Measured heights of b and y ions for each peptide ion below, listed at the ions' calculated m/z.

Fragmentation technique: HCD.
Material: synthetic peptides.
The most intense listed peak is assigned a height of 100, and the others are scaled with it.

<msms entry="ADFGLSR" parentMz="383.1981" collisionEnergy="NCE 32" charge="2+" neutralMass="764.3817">
<mass_to_charge>175.119 187.071 262.151 290.166 375.235 432.257 579.325 694.352</mass_to_charge>
<int>14 14 16 3 20 100 69 21</int>
<annotation>"y1" "b2" "y2" "y5^2" "y3" "y4" "y5" "y6"</annotation>
</msms>

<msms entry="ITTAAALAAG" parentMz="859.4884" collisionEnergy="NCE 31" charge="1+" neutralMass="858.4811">
<mass_to_charge>147.076 215.139 218.114 316.187 331.198 387.224 402.235 458.261 529.298 642.382 713.419 784.456</mass_to_charge>
<int>2 9 4 4 2 10 2 31 100 29 15 4</int>
<annotation>"y2" "b2" "y3" "b3" "y4" "b4" "y5" "b5" "b6" "b7" "b8" "b9"</annotation>
</msms>

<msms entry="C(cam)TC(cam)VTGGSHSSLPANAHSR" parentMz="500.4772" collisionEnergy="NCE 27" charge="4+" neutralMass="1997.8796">
<mass_to_charge>175.119 200.109 219.114 235.627 262.086 262.151 292.649 376.694 392.867 399.210 421.878 422.116 433.236 440.885 459.892 470.247 480.687 493.575 520.268 521.185 526.597 567.719 579.941 584.290 588.797 613.624 624.261 632.313 655.327 660.824 689.335 708.306 739.858 752.380 789.393 865.464 1039.528 1247.514</mass_to_charge>
<int>2 9 2 9 41 12 12 67 7 22 2 15 2 6 30 22 4 100 11 4 51 5 70 29 6 11 15 2 13 7 32 4 99 49 20 2 4 2</int>
<annotation>"y1" "y3^2" "y6^3" "y4^2" "b2" "y2" "y5^2" "y7^2" "y11^3" "y3" "y12^3" "b3" "y8^2" "y13^3" "y14^3" "y4" "b9^2" "y15^3" "y10^2" "b4" "y16^3" "b11^2" "y17^3" "y5" "y11^2" "y18^3" "b12^2" "y12^2" "y6" "y13^2" "y14^2" "b14^2" "y15^2" "y7" "y16^2" "y8" "y10" "b12"</annotation>
</msms>